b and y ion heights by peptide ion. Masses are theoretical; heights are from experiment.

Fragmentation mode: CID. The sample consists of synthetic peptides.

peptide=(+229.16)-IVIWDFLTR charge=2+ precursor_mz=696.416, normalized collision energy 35
343.254 18 b1
442.323 19 b2
525.293 1 y8^2+
536.319 100 y4
555.407 16 b3
651.346 4 y5
741.486 4 b4
837.425 11 y6
856.513 84 b5
950.509 16 y7
1003.581 10 b6
1049.578 29 y8
1116.666 7 b7
1217.713 4 b8

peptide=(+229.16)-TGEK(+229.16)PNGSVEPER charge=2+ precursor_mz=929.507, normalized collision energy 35
304.162 1 y2
331.218 11 b1
388.239 5 b2
401.214 85 y3
517.282 38 b3
530.257 10 y4
543.321 4 b6^2+
571.832 3 b7^2+
615.348 14 b8^2+
629.325 5 y5
664.882 11 b9^2+
671.370 68 y10^2+
716.357 11 y6
729.404 66 b10^2+
735.891 4 y11^2+
764.402 26 y12^2+
773.379 17 y7
777.930 9 b11^2+
842.451 36 b12^2+
874.540 78 b4
887.422 7 y8
971.593 1 b5
984.474 90 y9
1085.635 16 b6
1142.657 6 b7
1229.689 12 b8
1328.757 14 b9
1341.732 33 y10
1457.800 100 b10
1470.775 6 y11
1527.797 21 y12
1554.853 2 b11
1683.895 35 b12

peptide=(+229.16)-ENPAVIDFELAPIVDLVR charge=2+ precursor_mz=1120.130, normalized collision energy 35
359.213 9 b1
387.271 14 y3
473.256 31 b2
502.298 11 y4
562.837 4 y10^2+
570.308 11 b3
601.367 5 y5
641.346 30 b4
740.414 68 b5
799.961 3 y14^2+
811.504 43 y7
853.498 25 b6
882.541 18 y8
884.006 2 y16^2+
968.525 100 b7
995.625 19 y9
1124.667 2 y10
1244.636 22 b9
1271.736 99 y11
1357.720 16 b10
1386.763 40 y12
1428.757 55 b11
1499.847 57 y13
1525.810 1 b12
1598.915 20 y14
1638.894 11 b13
1669.952 6 y15
1737.962 1 b14
1767.005 62 y16
1852.989 18 b15
1881.048 13 y17

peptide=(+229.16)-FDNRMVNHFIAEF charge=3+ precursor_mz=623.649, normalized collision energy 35
295.129 3 y2
366.166 5 y3
479.250 3 y4
492.266 61 b2
496.763 5 b6^2+
553.784 11 b7^2+
554.268 13 y9^2+
606.308 5 b3
689.340 53 y11^2+
695.848 66 b9^2+
752.390 100 b10^2+
787.909 79 b11^2+
852.430 50 b12^2+

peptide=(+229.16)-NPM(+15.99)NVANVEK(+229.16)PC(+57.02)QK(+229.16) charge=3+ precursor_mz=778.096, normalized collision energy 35
344.213 40 b1
559.841 80 y5^2+
624.363 20 y6^2+
761.418 100 y4
786.434 20 b10^2+
995.037 40 y13^2+
1214.604 20 b9

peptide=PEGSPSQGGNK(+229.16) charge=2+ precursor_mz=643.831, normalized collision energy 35
227.103 8 b2
284.124 6 b3
366.714 2 y5^2+
371.156 23 b4
376.276 19 y1
410.230 2 y6^2+
458.756 56 y7^2+
468.209 3 b5
490.319 7 y2
502.272 10 y8^2+
530.783 14 y9^2+
547.340 18 y3
555.241 6 b6
595.304 18 y10^2+
604.362 68 y4
683.299 9 b7
732.420 15 y5
740.321 2 b8
797.342 2 b9
819.452 12 y6
911.385 7 b10
916.505 100 y7
1003.537 7 y8
1060.558 20 y9

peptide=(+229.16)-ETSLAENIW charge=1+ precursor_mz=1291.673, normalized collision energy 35
460.260 3 b2
547.292 8 b3
632.304 4 y5
660.377 15 b4
731.414 19 b5
832.420 3 y7
860.456 30 b6
974.499 70 b7
1087.583 100 b8

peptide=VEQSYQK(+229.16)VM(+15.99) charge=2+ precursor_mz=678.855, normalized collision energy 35
229.118 7 b2
265.122 24 y2
357.177 15 b3
444.209 10 b4
457.254 7 y5^2+
500.770 2 y6^2+
546.798 49 b7^2+
564.800 100 y7^2+
596.332 98 b8^2+
607.272 29 b5
622.380 66 y3
629.321 10 y8^2+
735.331 15 b6
750.438 93 y4
913.501 37 y5
1000.534 49 y6
1092.589 51 b7
1128.592 5 y7
1191.657 32 b8

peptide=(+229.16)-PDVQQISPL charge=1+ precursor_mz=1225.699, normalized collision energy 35
442.250 19 b2
541.318 11 b3
669.377 22 b4
797.435 71 b5
910.520 93 b6
997.552 100 b7
1094.604 3 b8

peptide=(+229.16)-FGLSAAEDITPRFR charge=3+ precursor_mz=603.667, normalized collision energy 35
175.119 3 y1
288.174 18 y4^2+
322.187 7 y2
338.698 8 y5^2+
377.239 8 b1
395.240 100 y6^2+
434.260 6 b2
452.754 55 y7^2+
517.275 5 y8^2+
547.344 14 b3
552.793 4 y9^2+
575.341 26 y4
588.312 6 y10^2+
631.828 8 y11^2+
634.376 17 b4
676.389 14 y5
688.370 7 y12^2+
705.413 35 b5
716.881 23 y13^2+
744.406 21 b12^2+
776.450 24 b6
789.473 10 y6
817.941 28 b13^2+
904.500 5 y7
905.493 29 b7
1020.520 83 b8
1033.542 1 y8
1133.604 3 b9
1234.652 2 b10

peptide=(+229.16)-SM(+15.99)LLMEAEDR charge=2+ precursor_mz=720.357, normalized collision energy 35
290.146 100 y2
490.226 100 y4
690.406 50 b4
950.489 50 b6
1150.569 50 b8
1265.595 50 b9

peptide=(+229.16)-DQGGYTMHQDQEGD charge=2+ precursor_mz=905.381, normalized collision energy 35
345.197 12 b1
448.167 2 y4
473.256 6 b2
530.277 2 b3
560.258 8 b8^2+
563.194 3 y5
587.299 4 b4
624.287 20 b9^2+
640.746 3 y11^2+
669.257 1 y12^2+
681.801 29 b10^2+
691.253 15 y6
733.286 9 y13^2+
745.830 38 b11^2+
750.362 17 b5
810.352 100 b12^2+
828.312 38 y7
838.862 21 b13^2+
851.410 21 b6
959.352 5 y8
982.450 38 b7
1060.400 10 y9
1119.509 25 b8
1223.463 2 y10
1247.568 9 b9
1280.485 3 y11
1362.595 11 b10
1465.565 4 y13

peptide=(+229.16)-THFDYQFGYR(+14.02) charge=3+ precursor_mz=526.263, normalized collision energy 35
189.135 18 y1
234.642 6 b2^2+
278.648 2 y4^2+
308.176 9 b3^2+
331.218 3 b1
342.677 2 y5^2+
352.198 4 y2
365.690 100 b4^2+
409.219 35 y3
424.208 8 y6^2+
447.221 36 b5^2+
468.277 40 b2
481.722 8 y7^2+
511.251 64 b6^2+
555.256 9 y8^2+
556.288 71 y4
584.785 8 b7^2+
613.296 7 b8^2+
615.345 4 b3
623.786 24 y9^2+
684.346 26 y5
694.827 45 b9^2+
730.372 15 b4
847.410 24 y6
893.435 8 b5
962.437 14 y7
1021.494 2 b6